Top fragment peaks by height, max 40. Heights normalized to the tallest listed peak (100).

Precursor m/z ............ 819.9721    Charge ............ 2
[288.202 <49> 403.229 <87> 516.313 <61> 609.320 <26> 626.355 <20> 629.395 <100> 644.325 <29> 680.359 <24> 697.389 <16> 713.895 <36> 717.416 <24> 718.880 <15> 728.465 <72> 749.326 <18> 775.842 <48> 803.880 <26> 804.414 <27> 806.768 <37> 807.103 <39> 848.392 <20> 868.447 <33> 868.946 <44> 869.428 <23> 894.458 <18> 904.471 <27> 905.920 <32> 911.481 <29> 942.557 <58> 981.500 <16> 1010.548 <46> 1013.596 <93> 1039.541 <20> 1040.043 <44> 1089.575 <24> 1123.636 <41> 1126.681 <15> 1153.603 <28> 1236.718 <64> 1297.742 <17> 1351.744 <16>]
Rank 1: IVENGLADVVLLDIR (99%)
Elemental formula: C73H127N19O23
Matched intensity: 61%
Backbone bonds with an ion: 10 of 14
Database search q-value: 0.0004
Observed mass: 1637.930 Da
Residues the ladder does not order: I1-V2, N4-G5, D8-V9, I14-R15
Marked peaks: 288.202 (y2), 403.229 (y3), 516.313 (y4), 629.395 (y5), 728.465 (y6), 942.557 (y8), 1013.596 (y9), 1126.681 (y10), 1297.742 (y12), 713.895 (y13^2), 626.355 (b6), 697.389 (b7), 911.481 (b9), 1010.548 (b10), 1123.636 (b11), 1236.718 (b12), 1351.744 (b13), 609.320 (b6-NH3), 680.359 (b7-NH3), 894.458 (b9-NH3)

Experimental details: Digestion was done with trypsin. Acquisition details: instrument LTQ Orbitrap Velos, fragmentation CID.